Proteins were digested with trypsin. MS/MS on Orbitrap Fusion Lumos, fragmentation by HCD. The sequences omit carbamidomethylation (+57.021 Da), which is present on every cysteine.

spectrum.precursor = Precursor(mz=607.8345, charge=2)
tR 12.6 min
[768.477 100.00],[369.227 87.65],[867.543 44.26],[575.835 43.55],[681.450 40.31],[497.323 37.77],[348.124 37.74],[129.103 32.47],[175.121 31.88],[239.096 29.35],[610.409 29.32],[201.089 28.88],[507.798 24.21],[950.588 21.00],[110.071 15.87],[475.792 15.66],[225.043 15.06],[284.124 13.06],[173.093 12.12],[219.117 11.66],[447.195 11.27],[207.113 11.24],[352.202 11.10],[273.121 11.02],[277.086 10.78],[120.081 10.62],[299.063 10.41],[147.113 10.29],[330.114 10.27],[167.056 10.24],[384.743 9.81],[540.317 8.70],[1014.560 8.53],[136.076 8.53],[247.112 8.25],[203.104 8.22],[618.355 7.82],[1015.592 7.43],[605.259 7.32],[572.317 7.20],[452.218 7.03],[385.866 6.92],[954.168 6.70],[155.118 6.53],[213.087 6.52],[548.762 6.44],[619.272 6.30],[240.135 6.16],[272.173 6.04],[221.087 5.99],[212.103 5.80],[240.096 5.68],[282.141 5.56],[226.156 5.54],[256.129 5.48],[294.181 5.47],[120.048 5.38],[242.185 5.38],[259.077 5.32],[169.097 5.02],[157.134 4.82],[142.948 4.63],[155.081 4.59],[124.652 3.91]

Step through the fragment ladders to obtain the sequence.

A neutral mass of 1213.654 Da follows from the precursor at m/z 607.8345 with charge 2+.

Start at 19.018 (water plus a proton) and follow the y series from the C-terminus:
y1 175.121: +156.103 = R
y2 272.173: +97.052 = P
y3 369.227: +97.054 = P
y4 497.323: +128.096 = K
y5 610.409: +113.086 = L/I
y6 681.450: +71.041 = A
y7 768.477: +87.027 = S
y8 867.543: +99.066 = V
From the final y ion to the full peptide (MH+): 347.12 = an unread stretch

b ladder (N-terminus first), start = proton (1.007):
b2 201.089: +200.082 = tentatively A + E, order unknown
b3 348.124: +147.035 = M(+15.99)
b4 447.195: +99.071 = V
b6 605.259: +158.064 = tentatively A + S, or G + T, order unknown

Partial sequence: [200.082 Da]M(ox)VSALKPPR. Leu and Ile weigh the same, so both are written L.

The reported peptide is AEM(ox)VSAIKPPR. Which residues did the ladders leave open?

200.082 Da is AE, whose residues add up to 200.080.
Its calculated mass is 1213.649 Da, and the precursor gives 1213.654.

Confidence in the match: firm, 99%
Annotated peaks:
- a(2)+, 173.09
- y(1)+, 175.12
- b(2)+, 201.09
- M(ox)V-CO internal, 219.12
- KP internal, 226.16
- M(ox)V internal, 247.11
- EM(ox)-H2O internal, 259.08
- y(2)+, 272.17
- EM(ox) internal, 277.09
- b(3)-CH4SO+, 284.12
- b(3)-H2O+, 330.11
- b(3)+, 348.12
- y(3)-NH3+, 352.20
- y(3)+, 369.23
- y(7)++, 384.74
- b(4)+, 447.20
- y(9)-CH4SO++, 475.79
- y(4)+, 497.32
- y(9)++, 507.80
- y(10)-CH4SO++, 540.32
- y(10)++, 572.32
- prec-CH4SO++, 575.84
- b(6)+, 605.26
- y(5)+, 610.41
- y(6)+, 681.45
- y(7)+, 768.48
- y(8)+, 867.54
- y(9)-CH4SO+, 950.59